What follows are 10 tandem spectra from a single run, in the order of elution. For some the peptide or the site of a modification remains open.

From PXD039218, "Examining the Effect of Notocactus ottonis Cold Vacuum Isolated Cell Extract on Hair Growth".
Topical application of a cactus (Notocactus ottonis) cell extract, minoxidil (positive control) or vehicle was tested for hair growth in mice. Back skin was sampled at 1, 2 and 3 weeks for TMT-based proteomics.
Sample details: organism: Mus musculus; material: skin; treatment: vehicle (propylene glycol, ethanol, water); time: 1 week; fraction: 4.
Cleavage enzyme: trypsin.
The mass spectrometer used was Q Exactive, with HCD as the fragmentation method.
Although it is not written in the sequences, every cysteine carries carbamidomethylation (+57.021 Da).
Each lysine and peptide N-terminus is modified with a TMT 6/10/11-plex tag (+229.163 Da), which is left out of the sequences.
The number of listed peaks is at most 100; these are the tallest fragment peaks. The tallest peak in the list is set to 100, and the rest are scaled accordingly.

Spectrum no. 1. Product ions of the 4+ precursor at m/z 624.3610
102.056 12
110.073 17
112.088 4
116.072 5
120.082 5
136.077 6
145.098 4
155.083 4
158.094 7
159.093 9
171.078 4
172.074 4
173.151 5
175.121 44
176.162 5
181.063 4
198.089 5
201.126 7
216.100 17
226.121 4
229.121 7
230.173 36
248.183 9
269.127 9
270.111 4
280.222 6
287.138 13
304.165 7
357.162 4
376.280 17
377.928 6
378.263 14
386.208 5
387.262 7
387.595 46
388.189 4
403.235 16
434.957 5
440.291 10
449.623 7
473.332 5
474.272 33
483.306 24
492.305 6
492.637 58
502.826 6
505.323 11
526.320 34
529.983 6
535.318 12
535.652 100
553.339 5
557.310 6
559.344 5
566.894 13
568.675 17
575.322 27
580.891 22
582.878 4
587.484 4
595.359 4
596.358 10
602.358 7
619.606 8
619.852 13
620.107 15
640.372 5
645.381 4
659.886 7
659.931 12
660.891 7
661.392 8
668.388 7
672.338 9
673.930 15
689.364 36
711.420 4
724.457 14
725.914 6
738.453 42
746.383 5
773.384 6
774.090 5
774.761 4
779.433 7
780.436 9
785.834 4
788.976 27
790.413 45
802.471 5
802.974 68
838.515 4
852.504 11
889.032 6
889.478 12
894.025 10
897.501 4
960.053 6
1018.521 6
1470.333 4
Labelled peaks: {"102.056": "imm E", "112.088": "imm R-17", "158.094": "y1-17", "159.093": "imm W", "175.121": "y1", "198.089": "internal TN-18", "201.126": "internal VT", "216.100": "internal TN", "229.121": "internal EV", "230.173": "whole tag", "287.138": "y2-17", "304.165": "y2", "386.208": "y3-17", "387.595": "b4^3", "388.189": "y13^4", "403.235": "y3", "449.623": "b5^3", "474.272": "y4", "492.637": "b6^3", "535.652": "b7^3", "557.310": "y5-18", "568.675": "b8^3", "575.322": "y5", "580.891": "b4^2", "602.358": "b9^3", "619.606": "precursor-18^4", "619.852": "precursor-17^4", "620.107": "precursor-17^4 13C", "640.372": "b10^3", "672.338": "y6-17", "673.930": "b5^2", "689.364": "y6", "738.453": "b6^2", "773.384": "y7-17", "790.413": "y7", "802.974": "b7^2", "852.504": "b8^2", "889.478": "y8", "894.025": "b9-18^2", "960.053": "b10^2", "1018.521": "y9"}
Assignment: KKSEWEEVTNTAVER via the M+1 peak
Confidence: confident, 99%
Elemental formula: C101[13C]12H184N25[15N]3O34
Calculated monoisotopic mass: 2492.3843 Da
Matched intensity: 64%
Bond coverage: 12 of 14
From protein: Titin (Ttn, A2ASS6)
Precursor neutral mass: 2493.415 Da (M+1 peak)
Order not shown by the fragments: K1-K2, S3-E4

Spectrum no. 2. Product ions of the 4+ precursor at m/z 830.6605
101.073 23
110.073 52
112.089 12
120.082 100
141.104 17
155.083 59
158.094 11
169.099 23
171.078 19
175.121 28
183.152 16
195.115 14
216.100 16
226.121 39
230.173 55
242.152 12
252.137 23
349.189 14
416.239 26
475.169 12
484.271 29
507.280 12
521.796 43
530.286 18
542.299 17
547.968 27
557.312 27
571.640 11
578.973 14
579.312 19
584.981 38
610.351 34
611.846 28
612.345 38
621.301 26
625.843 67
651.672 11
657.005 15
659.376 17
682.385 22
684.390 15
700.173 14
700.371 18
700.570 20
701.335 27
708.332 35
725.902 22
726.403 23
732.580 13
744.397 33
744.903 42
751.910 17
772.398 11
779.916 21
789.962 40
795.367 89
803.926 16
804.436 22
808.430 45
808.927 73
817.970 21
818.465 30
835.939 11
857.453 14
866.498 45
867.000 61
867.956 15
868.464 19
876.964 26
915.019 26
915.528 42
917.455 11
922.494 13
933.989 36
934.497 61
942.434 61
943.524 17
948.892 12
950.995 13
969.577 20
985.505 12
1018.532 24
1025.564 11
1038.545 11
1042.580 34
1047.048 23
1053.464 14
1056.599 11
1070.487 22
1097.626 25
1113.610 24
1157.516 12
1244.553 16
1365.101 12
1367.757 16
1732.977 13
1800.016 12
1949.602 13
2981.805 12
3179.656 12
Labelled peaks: {"101.073": "imm Q", "110.073": "imm H", "112.089": "imm R-17", "120.082": "imm F", "158.094": "y1-17", "175.121": "y1", "230.173": "whole tag", "349.189": "y3", "484.271": "b11^3", "521.796": "b7^2", "542.299": "b13^3", "557.312": "b8^2", "584.981": "b14^3", "621.301": "y6", "625.843": "b9^2", "682.385": "b10^2", "708.332": "y7", "725.902": "b11^2", "726.403": "b11^2 13C", "795.367": "y8", "803.926": "b13-18^2", "867.956": "b14-18^2", "868.464": "b14-17^2", "876.964": "b14^2", "942.434": "y9", "985.505": "b16-17^2", "1025.564": "b7-17", "1042.580": "b7", "1053.464": "y10-17", "1070.487": "y10", "1113.610": "b8", "1157.516": "y11", "1244.553": "y12"}
Assignment: RLLEGEDAHLSSSQFSSSSQFSSGSQSSR via the M+2 peak
Confidence: confident, 99%
Elemental formula: C134[13C]4H218N41[15N]O53
Calculated monoisotopic mass: 3316.5759 Da
Matched intensity: 40%
Bond coverage: 16 of 28
From protein: Keratin, type I cytoskeletal 14 (Krt14, Q61781)
Precursor neutral mass: 3318.613 Da (M+2 peak)
Order not shown by the fragments: R1-D7, F15-S17, G24-Q26

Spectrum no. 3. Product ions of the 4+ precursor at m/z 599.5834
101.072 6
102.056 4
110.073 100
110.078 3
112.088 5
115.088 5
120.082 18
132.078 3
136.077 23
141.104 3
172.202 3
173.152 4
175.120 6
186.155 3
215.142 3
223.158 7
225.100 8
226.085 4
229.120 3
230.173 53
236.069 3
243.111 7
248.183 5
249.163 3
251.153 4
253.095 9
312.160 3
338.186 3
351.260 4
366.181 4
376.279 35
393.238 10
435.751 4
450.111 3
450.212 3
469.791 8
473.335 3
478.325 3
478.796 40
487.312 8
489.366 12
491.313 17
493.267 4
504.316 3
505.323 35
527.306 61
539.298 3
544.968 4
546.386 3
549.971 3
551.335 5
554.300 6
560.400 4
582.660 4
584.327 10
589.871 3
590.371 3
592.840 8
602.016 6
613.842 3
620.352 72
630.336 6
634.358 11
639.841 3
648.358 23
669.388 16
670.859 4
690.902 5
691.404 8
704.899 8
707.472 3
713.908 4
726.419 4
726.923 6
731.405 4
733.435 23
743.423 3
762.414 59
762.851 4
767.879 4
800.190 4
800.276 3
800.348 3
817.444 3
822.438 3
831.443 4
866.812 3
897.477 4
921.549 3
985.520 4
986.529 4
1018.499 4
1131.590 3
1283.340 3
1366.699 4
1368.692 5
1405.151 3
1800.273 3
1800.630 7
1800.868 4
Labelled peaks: {"101.072": "imm Q", "102.056": "imm E", "110.073": "imm H", "112.088": "imm R-17", "136.077": "imm Y", "223.158": "internal HI-28", "225.100": "internal DH-28", "229.120": "internal ID", "230.173": "whole tag", "243.111": "internal NQ", "251.153": "internal HI", "253.095": "internal DH", "366.181": "internal IDH", "376.279": "y1", "393.238": "b1", "435.751": "y5^2", "469.791": "b5^2", "478.325": "a2", "487.312": "y2-18", "493.267": "y6^2", "505.323": "y2", "527.306": "b6^2", "554.300": "b11^3", "584.327": "b7^2", "613.842": "y8^2", "620.352": "y3", "630.336": "b13^3", "639.841": "b8-17^2", "648.358": "b8^2", "669.388": "b3", "670.859": "y9^2", "704.899": "b9^2", "733.435": "y4", "762.414": "b10^2", "822.438": "b11-17^2", "921.549": "b5-17", "985.520": "y6", "986.529": "y6 13C"}
Assignment: YLYLRN[+0.9840]NQIDHIDEK via the M+2 peak
Confidence: probable, 90%
Elemental formula: C102[13C]8H171N25[15N]2O32
Calculated monoisotopic mass: 2392.2793 Da
Matched intensity: 67%
Bond coverage: 12 of 14
From protein: Lumican (Lum, P51885)
Precursor neutral mass: 2394.304 Da (M+2 peak)
Order not shown by the fragments: L2-Y3, L4-R5

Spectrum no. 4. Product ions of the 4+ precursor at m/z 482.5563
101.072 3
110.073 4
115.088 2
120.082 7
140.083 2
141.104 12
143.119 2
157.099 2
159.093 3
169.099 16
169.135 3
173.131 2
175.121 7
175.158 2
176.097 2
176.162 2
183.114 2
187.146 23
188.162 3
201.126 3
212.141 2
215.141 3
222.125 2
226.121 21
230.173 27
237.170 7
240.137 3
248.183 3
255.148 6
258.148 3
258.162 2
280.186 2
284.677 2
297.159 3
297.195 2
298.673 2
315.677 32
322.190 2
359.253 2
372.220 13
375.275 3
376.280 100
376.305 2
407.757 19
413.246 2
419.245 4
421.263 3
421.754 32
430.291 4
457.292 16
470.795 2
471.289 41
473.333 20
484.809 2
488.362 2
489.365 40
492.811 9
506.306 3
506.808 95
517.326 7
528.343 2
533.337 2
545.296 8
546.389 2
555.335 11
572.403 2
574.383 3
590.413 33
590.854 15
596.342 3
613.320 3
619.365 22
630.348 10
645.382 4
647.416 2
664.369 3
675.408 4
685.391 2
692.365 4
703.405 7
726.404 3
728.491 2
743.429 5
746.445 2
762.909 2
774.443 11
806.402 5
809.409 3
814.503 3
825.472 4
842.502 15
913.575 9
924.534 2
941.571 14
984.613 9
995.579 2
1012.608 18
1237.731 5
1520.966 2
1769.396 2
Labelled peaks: {"141.104": "internal AP-28", "157.099": "internal GV", "169.099": "internal AP", "173.131": "internal VT-28", "183.114": "internal VT-18", "187.146": "internal TL-28", "201.126": "internal VT", "215.141": "internal TL", "226.121": "internal PAG", "230.173": "whole tag", "240.137": "internal APA", "258.148": "internal GVT", "258.162": "b2^2", "297.159": "internal APAG", "315.677": "b3^2", "359.253": "y1-17", "372.220": "b4^2", "376.280": "y1", "421.754": "b5^2", "471.289": "b6^2", "484.809": "y8-17^2", "489.365": "y2", "506.808": "b7^2", "555.335": "b8^2", "572.403": "y3-18", "590.413": "y3", "590.854": "b9^2", "613.320": "b3-17", "619.365": "b10^2", "630.348": "b3", "726.404": "b4-17", "728.491": "y5-18", "743.429": "b4", "814.503": "a5", "825.472": "b5-17", "842.502": "b5", "913.575": "a6", "941.571": "b6", "984.613": "a7", "995.579": "b7-17", "1012.608": "b7", "1237.731": "b10"}
Assignment: REDLVVAPAGVTLK via the M+1 peak
Confidence: confident, 99%
Elemental formula: C81[13C]8H154N20[15N]2O24
Calculated monoisotopic mass: 1925.1715 Da
Matched intensity: 74%
Bond coverage: 12 of 13
From protein: Inosine-5'-monophosphate dehydrogenase 2 (Impdh2, P24547)
Precursor neutral mass: 1926.196 Da (M+1 peak)
Order not shown by the fragments: R1-E2

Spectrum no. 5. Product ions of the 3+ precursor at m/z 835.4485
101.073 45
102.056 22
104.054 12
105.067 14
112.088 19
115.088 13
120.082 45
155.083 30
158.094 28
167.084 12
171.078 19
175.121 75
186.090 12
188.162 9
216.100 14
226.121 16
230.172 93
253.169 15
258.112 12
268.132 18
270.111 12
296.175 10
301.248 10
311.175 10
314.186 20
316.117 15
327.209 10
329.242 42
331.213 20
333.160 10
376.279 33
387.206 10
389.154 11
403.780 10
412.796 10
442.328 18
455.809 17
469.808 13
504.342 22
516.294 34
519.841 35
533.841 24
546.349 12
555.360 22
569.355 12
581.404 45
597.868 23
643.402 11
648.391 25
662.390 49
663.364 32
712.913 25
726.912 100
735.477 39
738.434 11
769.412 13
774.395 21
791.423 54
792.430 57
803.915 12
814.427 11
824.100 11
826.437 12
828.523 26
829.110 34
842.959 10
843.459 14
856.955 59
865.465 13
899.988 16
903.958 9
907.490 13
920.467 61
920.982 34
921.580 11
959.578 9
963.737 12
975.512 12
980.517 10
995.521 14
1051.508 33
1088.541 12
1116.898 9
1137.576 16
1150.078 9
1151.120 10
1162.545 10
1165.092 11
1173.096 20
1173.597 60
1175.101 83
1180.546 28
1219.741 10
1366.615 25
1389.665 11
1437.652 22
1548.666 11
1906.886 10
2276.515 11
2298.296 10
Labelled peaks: {"101.073": "imm Q", "102.056": "imm E", "104.054": "imm M", "112.088": "imm R-17", "120.082": "imm F", "155.083": "internal PG", "158.094": "y1-17", "175.121": "y1", "186.090": "internal GQ", "216.100": "internal SQ", "230.172": "whole tag", "258.112": "internal EQ", "301.248": "a1", "314.186": "y3-17", "316.117": "internal GEE", "329.242": "b1", "331.213": "y3", "333.160": "internal QFG", "389.154": "internal MEQ", "442.328": "b2", "469.808": "b7^2", "516.294": "y5", "533.841": "b8^2", "569.355": "b9^2", "581.404": "b3-17", "597.868": "b10^2", "662.390": "b11^2", "663.364": "y6", "726.912": "b12^2", "735.477": "b5-17", "774.395": "y7-17", "791.423": "y7", "792.430": "b13^2", "829.110": "precursor-18^3", "856.955": "b14^2", "920.467": "y8", "920.982": "b15^2", "921.580": "b7-17", "1051.508": "y9", "1162.545": "y10-18", "1180.546": "y10", "1366.615": "y12", "1437.652": "y13"}
Assignment: VIRPGVSQAGEEMEQFGQGVR via the M+1 peak
Confidence: confident, 99%
Elemental formula: C104[13C]4H176N31[15N]O34S
Calculated monoisotopic mass: 2502.2852 Da
Matched intensity: 60%
Bond coverage: 14 of 20
From protein: Suprabasin (Sbsn, E9QPB2)
Precursor neutral mass: 2503.324 Da (M+1 peak)
Order not shown by the fragments: R3-S7, G17-Q18, G19-V20

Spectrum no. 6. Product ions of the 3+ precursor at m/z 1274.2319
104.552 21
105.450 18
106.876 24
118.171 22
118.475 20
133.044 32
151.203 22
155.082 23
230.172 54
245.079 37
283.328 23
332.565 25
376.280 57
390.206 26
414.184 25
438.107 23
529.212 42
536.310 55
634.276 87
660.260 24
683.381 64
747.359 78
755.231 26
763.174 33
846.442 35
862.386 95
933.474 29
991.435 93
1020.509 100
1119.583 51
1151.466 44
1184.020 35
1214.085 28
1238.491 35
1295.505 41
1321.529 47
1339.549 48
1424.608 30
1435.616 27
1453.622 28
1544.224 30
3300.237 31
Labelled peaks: {"133.044": "imm C(cam)", "155.082": "internal PG", "230.172": "whole tag", "245.079": "internal ED", "376.280": "y1", "390.206": "b1", "414.184": "internal PGVC", "529.212": "internal PGVCD", "536.310": "y2", "634.276": "b3", "683.381": "y3", "747.359": "b4", "846.442": "y4", "862.386": "b5", "933.474": "y5", "991.435": "b6", "1020.509": "y6", "1119.583": "y7", "1151.466": "b7", "1184.020": "y19^2", "1238.491": "b8", "1321.529": "b9-18", "1339.549": "b9"}
Assignment: CEDIDECSTIPGVCDGGECTNTVSSYFCK via the M+2 peak
Confidence: confident, 99%
Elemental formula: C150[13C]8H246N38[15N]2O59S5
Calculated monoisotopic mass: 3817.6291 Da
Matched intensity: 71%
Bond coverage: 16 of 28
From protein: Fibrillin-1 (Fbn1, Q61554)
Precursor neutral mass: 3819.674 Da (M+2 peak)
Order not shown by the fragments: E2-D3, P11-T22

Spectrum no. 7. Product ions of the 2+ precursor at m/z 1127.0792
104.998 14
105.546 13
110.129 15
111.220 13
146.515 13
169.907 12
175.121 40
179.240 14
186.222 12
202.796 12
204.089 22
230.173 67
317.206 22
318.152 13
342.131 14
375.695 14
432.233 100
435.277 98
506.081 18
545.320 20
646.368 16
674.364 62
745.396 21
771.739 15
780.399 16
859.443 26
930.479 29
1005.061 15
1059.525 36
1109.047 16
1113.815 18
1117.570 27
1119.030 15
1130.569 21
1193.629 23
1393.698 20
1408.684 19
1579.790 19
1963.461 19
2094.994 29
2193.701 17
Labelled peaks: {"175.121": "y1", "230.173": "whole tag", "317.206": "b1", "432.233": "b2", "435.277": "y3", "545.320": "b3", "646.368": "a4", "674.364": "b4", "745.396": "b5", "780.399": "y6", "859.443": "b6", "930.479": "b7", "1059.525": "b8", "1117.570": "precursor-18^2", "1130.569": "b9", "1193.629": "y10", "1393.698": "y12"}
Assignment: SDLEANAEALTQETDFLR via the M+1 peak
Confidence: confident, 99%
Elemental formula: C93[13C]4H155N24[15N]O36
Calculated monoisotopic mass: 2251.1171 Da
Matched intensity: 63%
Bond coverage: 12 of 17
Precursor neutral mass: 2252.144 Da (M+1 peak)
Order not shown by the fragments: L10-Q12, E13-D15, F16-L17

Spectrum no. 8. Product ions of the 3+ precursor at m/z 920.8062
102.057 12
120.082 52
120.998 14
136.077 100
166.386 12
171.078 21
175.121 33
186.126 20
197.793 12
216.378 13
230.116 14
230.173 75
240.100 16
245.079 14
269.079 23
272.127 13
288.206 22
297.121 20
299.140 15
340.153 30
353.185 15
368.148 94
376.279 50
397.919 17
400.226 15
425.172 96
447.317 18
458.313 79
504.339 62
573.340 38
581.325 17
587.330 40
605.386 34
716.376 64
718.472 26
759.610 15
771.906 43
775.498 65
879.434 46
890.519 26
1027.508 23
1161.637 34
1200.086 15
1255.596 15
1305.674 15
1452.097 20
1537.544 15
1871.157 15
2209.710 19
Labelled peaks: {"102.057": "imm E", "120.082": "imm F", "136.077": "imm Y", "175.121": "y1", "230.173": "whole tag", "288.206": "y2", "458.313": "y4", "573.340": "y5", "587.330": "b3", "716.376": "b4", "879.434": "b5"}
Assignment: ELDEYFTQANDQM[+15.9949]EIIDGLIR via the M+2 peak
Confidence: likely, 80%
Could also be: none of these (unlikely, 20%)
Precursor neutral mass: 2759.397 Da (M+2 peak)

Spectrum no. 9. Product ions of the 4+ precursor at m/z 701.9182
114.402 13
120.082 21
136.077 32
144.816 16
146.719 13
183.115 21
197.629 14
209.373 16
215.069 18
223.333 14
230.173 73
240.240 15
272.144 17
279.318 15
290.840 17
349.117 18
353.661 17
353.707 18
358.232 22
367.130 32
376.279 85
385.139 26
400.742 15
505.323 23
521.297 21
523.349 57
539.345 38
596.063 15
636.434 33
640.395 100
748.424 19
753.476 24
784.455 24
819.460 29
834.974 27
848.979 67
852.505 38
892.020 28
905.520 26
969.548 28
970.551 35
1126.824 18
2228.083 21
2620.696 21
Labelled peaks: {"136.077": "imm Y", "230.173": "whole tag", "358.232": "b1", "376.279": "y1", "521.297": "b2", "539.345": "y2", "640.395": "y3", "748.424": "b4", "753.476": "y4", "784.455": "b9^2", "819.460": "b5", "848.979": "b10^2", "905.520": "b11^2", "969.548": "b12^2"}
Assignment: QYINAIKDYELQLITYK via the M+1 peak
Confidence: confident, 99%
Elemental formula: C123[13C]12H214N25[15N]3O35
Calculated monoisotopic mass: 2802.6140 Da
Matched intensity: 47%
Bond coverage: 12 of 16
From protein: Plectin (Plec, Q9QXS1)
Precursor neutral mass: 2803.644 Da (M+1 peak)
Order not shown by the fragments: I3-N4, I6-Y9

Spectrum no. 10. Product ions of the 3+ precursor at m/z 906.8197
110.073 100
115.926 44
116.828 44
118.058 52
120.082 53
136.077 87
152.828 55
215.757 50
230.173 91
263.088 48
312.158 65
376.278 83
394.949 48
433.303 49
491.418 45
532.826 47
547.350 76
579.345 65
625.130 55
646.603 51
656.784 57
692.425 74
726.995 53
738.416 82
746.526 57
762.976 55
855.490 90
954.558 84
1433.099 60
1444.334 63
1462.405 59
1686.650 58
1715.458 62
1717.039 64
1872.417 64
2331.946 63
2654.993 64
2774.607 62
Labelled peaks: {"110.073": "imm H", "120.082": "imm F", "136.077": "imm Y", "230.173": "whole tag", "376.278": "y1", "433.303": "y2", "579.345": "b3", "692.425": "b4", "855.490": "b5", "954.558": "b6"}
Assignment: VYSIYVHTFCDPLFEAIGK via the M+1 peak
Confidence: likely, 70%
Could also be: none of these (unlikely, 30%)
Precursor neutral mass: 2717.437 Da (M+1 peak)